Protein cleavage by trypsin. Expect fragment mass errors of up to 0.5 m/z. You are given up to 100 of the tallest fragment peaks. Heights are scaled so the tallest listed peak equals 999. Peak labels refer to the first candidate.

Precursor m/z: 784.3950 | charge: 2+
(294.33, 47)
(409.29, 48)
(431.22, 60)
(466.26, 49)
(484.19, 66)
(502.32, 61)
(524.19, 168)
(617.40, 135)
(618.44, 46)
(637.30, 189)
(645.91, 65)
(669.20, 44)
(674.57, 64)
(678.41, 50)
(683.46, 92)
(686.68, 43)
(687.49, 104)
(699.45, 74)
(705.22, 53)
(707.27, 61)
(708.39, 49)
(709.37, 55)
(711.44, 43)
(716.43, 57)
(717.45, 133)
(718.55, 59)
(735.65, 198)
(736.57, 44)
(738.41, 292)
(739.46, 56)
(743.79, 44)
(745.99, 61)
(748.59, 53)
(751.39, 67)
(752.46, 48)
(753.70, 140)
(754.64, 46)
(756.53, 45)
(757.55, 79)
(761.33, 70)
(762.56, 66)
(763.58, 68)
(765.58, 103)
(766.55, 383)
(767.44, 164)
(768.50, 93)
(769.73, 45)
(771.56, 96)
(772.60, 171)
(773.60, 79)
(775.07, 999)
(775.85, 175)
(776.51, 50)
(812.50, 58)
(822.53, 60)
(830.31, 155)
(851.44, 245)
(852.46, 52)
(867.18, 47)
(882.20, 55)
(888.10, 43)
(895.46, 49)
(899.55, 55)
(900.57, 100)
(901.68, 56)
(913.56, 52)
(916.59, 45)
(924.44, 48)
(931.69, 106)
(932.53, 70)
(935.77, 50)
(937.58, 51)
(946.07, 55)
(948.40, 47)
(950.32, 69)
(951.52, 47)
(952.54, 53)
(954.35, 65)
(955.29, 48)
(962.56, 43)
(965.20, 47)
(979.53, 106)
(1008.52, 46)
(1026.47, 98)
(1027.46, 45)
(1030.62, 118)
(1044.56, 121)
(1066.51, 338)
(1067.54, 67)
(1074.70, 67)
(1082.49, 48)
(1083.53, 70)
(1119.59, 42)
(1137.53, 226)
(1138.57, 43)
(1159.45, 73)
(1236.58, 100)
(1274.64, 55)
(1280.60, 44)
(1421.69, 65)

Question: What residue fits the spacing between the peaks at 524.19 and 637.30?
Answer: Spacing 113.11 -> leucine or isoleucine (L/I), residue mass 113.08.

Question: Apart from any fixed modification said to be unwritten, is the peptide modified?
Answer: Negative.

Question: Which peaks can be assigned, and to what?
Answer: 409.29 -> y3 | 524.19 -> y4 | 637.30 -> y5 | 738.41 -> y6 | 851.44 -> y7 | 979.53 -> y8 | 1066.51 -> y9 | 1137.53 -> y10 | 1236.58 -> y11 | 683.46 -> y12(2+) | 431.22 -> b4 | 502.32 -> b5 | 717.45 -> b7 | 830.31 -> b8 | 1044.56 -> b10 | 1274.64 -> b12 | 1421.69 -> b13 | 962.56 -> y8-17 | 1119.59 -> y10-18 | 484.19 -> b5-18 | 1026.47 -> b10-18 | 775.07 -> precursor-18(2+) | 718.55 -> b7 M+1 | 739.46 -> y6 M+1 | 852.46 -> y7 M+1 | 1067.54 -> y9 M+1 | 1138.57 -> y10 M+1

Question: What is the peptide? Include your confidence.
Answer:
1. TTEVASQLTLDDFK	99%

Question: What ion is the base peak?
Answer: mz=775.07; ion=precursor-18(2+); description=the whole peptide after loss of water

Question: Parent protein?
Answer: Rap guanine nucleotide exchange factor 2 (A0A8W8MXJ8), residues 982 to 995; number of other genes with the same peptide: 2.

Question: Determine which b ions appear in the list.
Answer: b4, b5, b7, b8, b10, b12 and b13.

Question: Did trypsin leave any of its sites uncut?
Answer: No missed sites.